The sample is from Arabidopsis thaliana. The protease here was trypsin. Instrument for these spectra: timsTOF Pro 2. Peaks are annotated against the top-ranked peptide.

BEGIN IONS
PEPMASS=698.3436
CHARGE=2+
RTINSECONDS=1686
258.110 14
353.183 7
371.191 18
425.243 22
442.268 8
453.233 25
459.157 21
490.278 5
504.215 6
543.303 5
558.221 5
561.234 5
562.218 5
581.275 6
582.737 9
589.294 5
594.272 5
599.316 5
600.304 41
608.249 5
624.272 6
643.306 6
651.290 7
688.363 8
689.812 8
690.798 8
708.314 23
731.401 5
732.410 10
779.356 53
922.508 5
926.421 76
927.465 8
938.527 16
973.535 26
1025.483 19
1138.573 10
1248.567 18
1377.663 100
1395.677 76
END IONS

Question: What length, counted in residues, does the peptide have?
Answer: Number of residues: 14.

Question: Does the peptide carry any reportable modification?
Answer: Yes, namely deamidation on N12.

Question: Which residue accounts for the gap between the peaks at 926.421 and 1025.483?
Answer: Gap of 99.062 observed, consistent with residue mass 99.068 for valine (V).

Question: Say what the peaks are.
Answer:
b2: 258.110
b3-H2O: 353.183
b3: 371.191
b4-NH3: 453.233
y6: 594.272
b5-H2O: 599.316
b5-NH3: 600.304
y7: 651.290
b6: 688.363
y8: 708.314
y9: 779.356
y10: 926.421
y11: 1025.483
y12: 1138.573
parent: 1395.677

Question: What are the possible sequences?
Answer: QELVFAGGSSTN(deam)GK, probability 0.90

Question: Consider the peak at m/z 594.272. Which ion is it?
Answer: The identity of the m/z 594.272 peak is y6: the last 6 residues (SSTNGK), charge 1+.